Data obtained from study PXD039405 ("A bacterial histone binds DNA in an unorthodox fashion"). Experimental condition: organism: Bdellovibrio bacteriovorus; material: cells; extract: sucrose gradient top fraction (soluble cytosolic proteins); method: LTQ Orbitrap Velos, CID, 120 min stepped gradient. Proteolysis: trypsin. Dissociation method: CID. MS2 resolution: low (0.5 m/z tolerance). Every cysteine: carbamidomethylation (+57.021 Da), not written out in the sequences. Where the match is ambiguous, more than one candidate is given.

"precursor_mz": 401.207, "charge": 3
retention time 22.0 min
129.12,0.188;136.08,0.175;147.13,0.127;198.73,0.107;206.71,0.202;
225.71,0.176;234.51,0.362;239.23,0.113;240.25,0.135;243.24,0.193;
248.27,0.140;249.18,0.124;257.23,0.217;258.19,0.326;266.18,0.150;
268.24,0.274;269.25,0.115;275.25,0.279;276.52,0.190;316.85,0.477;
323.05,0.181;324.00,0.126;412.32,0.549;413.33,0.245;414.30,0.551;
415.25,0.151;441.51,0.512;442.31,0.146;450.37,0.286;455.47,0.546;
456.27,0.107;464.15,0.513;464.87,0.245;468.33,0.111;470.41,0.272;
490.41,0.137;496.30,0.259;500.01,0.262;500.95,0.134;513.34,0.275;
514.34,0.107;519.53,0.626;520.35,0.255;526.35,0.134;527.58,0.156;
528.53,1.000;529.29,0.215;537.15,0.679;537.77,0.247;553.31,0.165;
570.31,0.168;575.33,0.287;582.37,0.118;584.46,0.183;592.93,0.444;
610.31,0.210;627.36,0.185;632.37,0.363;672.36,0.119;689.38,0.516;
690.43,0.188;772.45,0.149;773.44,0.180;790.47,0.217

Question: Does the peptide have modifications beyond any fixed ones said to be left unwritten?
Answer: No, nothing to report.

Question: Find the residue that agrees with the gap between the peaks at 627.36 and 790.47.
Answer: Spacing 163.11 -> tyrosine (Y), residue mass 163.06.

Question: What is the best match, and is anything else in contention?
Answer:
  QREVGGYHQK (prob. 0.99)

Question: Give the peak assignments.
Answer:
- 528.53: b9^2+
- 537.15: y9^2+
- 519.53: b9-H2O^2+
- 414.30: b3
- 412.32: y3
- 455.47: b8-H2O^2+
- 689.38: y6
- 464.15: b8^2+
- 316.85: y5^2+
- 632.37: y5
- 575.33: y4
- 275.25: y2
- 513.34: b4
- 268.24: b2-NH3
- 496.30: b4-NH3
- 790.47: b7
- 206.71: y3^2+
- 690.43: y6 isotope
- 129.12: y1-H2O
- 627.36: b6
- 136.08: imm. Y
- 570.31: b5
- 415.25: b3 isotope
- 772.45: b7-H2O
- 147.13: y1
- 514.34: b4 isotope

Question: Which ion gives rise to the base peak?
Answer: Peak at m/z 528.53, assigned b9^2+: the first 9 residues (QREVGGYHQ), charge 2+.

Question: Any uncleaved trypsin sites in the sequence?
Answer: No cut occurred after R2, so the count is 1.

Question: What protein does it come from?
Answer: PilZ domain-containing protein (Bd0378, Q6MQT2, Bdellovibrio bacteriovorus), residues 121 to 130.

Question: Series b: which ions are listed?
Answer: b3, b4, b5, b6, b7, b8 and b9.